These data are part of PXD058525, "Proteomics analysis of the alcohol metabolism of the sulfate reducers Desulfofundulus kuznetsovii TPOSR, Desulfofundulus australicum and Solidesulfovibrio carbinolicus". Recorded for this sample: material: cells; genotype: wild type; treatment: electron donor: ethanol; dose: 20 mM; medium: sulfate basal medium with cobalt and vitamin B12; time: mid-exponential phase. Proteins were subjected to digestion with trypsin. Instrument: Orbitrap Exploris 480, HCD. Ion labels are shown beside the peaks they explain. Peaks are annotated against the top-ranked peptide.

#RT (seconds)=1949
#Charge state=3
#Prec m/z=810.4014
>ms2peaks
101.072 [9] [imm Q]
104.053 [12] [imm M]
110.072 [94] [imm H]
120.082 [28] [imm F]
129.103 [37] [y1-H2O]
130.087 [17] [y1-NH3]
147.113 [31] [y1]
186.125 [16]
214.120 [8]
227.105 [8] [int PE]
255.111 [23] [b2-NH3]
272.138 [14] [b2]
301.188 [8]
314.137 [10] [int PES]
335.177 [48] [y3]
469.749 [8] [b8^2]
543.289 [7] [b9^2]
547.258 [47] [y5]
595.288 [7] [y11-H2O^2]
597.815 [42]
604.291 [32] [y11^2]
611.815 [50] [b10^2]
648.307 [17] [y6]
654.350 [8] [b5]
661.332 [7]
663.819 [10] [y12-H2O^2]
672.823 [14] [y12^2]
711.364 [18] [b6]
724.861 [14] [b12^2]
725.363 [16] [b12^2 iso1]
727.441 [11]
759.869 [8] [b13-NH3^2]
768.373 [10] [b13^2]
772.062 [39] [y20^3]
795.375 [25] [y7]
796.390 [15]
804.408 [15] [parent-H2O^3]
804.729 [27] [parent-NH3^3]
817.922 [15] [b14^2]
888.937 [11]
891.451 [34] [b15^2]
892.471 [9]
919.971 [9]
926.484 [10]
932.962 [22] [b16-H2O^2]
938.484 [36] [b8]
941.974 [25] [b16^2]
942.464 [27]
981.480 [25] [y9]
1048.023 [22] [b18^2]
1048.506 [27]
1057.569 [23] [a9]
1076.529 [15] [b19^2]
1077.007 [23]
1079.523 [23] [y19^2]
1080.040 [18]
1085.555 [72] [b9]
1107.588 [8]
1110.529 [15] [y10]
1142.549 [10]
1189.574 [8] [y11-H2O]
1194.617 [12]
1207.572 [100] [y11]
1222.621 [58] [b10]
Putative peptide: DRPWVGVQFHPESVFTPDGMK [firm]
Modifications: none
Chemical formula: C111H161N29O31S
Error: +7.8 ppm
Explained intensity: 82%
Bonds covered: 16 of 20
Source protein: Type 1 glutamine amidotransferase (C3Y92_17750, A0A4P6I4Q5)
Protein positions: 160-180
Precursor neutral mass: 2428.182 Da
Order taken from the database: P3-V5, V7-Q8, P17-D18